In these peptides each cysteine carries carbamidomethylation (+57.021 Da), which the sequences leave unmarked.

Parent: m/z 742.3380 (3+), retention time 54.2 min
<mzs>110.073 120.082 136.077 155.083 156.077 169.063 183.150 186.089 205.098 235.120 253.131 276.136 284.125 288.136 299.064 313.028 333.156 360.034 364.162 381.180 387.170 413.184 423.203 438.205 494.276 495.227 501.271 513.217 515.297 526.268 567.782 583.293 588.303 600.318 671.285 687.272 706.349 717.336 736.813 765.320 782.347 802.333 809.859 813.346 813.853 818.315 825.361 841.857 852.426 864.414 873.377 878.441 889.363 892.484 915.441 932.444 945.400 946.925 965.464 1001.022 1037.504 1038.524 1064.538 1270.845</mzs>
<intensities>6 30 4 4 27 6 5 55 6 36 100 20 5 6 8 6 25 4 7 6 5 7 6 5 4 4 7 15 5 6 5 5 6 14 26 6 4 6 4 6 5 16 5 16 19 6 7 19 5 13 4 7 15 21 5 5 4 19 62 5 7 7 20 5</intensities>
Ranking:
#1 ANFPLGPGPEGPMAAM[Oxidation]SAMEPH (65%)
#2 ANFPLGPGPEGPM[Oxidation]AAMSAMEPH (30%)
Localization is not certain.
Protein: Single-stranded DNA-binding protein 4 (SSBP4, Q9BWG4); Taxon: Homo sapiens; Neutral mass: 2223.992 Da
Assignments for the first candidate: y2 = 253.131, b2 = 186.089, y2-H2O = 235.120, imm F = 120.082, y1 = 156.077, y6 = 671.285, b3 = 333.156, y19(2+) = 946.925, y16(2+) M+1 = 813.853, y17(2+) = 841.857, y16(2+) = 813.346, y8 = 889.363, y4 = 513.217, b6 = 600.318, y3-H2O = 364.162, b4-NH3 = 413.184, b11 = 1037.504, y8-CH4SO = 825.361, y7 = 818.315, internal-PGPE = 381.180, imm H = 110.073, b5-NH3 = 526.268, b2-NH3 = 169.063, b6-NH3 = 583.293, y17-CH4SO(2+) = 809.859, internal-GPE = 284.125, internal-GP = 155.083

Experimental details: This one is from Homo sapiens. Tandem mass spectra were obtained by HCD.